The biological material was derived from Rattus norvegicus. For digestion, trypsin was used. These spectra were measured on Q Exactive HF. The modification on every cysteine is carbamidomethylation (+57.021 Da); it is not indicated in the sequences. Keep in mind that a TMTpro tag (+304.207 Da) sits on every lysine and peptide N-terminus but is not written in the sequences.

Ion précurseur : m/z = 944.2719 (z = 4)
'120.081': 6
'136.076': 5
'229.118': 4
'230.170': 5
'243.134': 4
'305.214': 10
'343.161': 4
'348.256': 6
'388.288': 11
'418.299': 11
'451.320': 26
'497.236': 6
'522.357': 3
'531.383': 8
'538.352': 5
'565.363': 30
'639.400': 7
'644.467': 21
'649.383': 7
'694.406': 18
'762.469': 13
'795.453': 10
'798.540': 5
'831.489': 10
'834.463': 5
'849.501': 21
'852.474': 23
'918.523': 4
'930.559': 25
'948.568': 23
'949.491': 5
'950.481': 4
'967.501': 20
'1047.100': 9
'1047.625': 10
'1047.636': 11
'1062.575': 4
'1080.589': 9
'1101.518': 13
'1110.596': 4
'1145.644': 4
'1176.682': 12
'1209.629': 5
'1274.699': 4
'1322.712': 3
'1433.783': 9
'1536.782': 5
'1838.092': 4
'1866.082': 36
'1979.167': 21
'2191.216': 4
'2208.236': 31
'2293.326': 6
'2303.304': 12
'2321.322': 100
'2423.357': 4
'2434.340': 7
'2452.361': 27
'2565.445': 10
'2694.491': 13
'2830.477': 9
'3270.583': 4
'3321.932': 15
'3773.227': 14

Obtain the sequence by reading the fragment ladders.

Precursor at m/z 944.2719 and 4+, hence neutral mass 3773.058 Da.

y ladder as read from the C-terminus, with water plus a proton (19.018) as the base:
y1 451.320: +432.302 = K(+304.21)
y2 565.363: +114.043 = N
y3 694.406: +129.043 = E
y4 795.453: +101.047 = T
y5 852.474: +57.021 = G
y6 967.501: +115.027 = D
y7 1080.589: +113.088 = L/I
y8 1209.629: +129.040 = E
y9 1322.712: +113.083 = L/I
Going from the last y ion to the whole peptide (MH+): 2451.35 = a stretch of undetermined residues

b series (read from the N-terminus; start 1.007, a proton):
b1 418.299: +417.292 = L/I with the terminal +304.21
b? 649.383: +231.084 = a gap that fits A + C(+57.02) (order open)
b? 762.469: +113.086 = L/I
b? 849.501: +87.032 = S
b? 948.568: +99.067 = V
b? 1047.636: +99.068 = V
b? 1176.682: +129.046 = E
b? 1433.783: +257.101 = a gap that fits A + W, or C(+57.02) + P, or E + Q (order open)
b? 1866.082: +432.299 = K(+304.21)
b? 1979.167: +113.085 = L/I
b? 2208.236: +229.069 = a gap that fits D + N (order open)
b? 2321.322: +113.086 = L/I
b? 2452.361: +131.039 = M
b? 2565.445: +113.084 = L/I
b? 2694.491: +129.046 = E

Combined: L(231.084 Da)LSVVE(257.101 Da)KL(229.069 Da)LMLELDGTENK. These steps give only the mass of each gap. L stands for leucine or isoleucine, which have the same mass.

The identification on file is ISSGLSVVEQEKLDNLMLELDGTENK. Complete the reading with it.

Gap 231.084 -> SSG (231.086)
Gap 257.101 -> QE (257.101)
Gap 229.069 -> DN (229.070)
The whole peptide comes to 3773.059 Da, against 3773.058 measured.

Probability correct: 99%
Assigned peaks: 451.320 [y1]; 565.363 [y2]; 694.406 [y3]; 795.453 [y4]; 852.474 [y5]; 967.501 [y6]; 1080.589 [y7]; 1209.629 [y8]; 1322.712 [y9]; 418.299 [b1]; 649.383 [b4]; 762.469 [b5]; 849.501 [b6]; 948.568 [b7]; 1047.636 [b8]; 1176.682 [b9]; 1433.783 [b11]; 1866.082 [b12]; 1979.167 [b13]; 2208.236 [b15]; 2321.322 [b16]; 2452.361 [b17]; 2565.445 [b18]; 2694.491 [b19]; 834.463 [y5-H2O]; 949.491 [y6-H2O]; 950.481 [y6-NH3]; 1062.575 [y7-H2O]; 831.489 [b6-H2O]; 930.559 [b7-H2O]; 2191.216 [b15-NH3]; 2303.304 [b16-H2O]; 2434.340 [b17-H2O]; 1838.092 [a12]; 2293.326 [a16]; 229.118 [int VE]; 243.134 [int LE]; 343.161 [int LDN]; 305.214 [cleaved tag]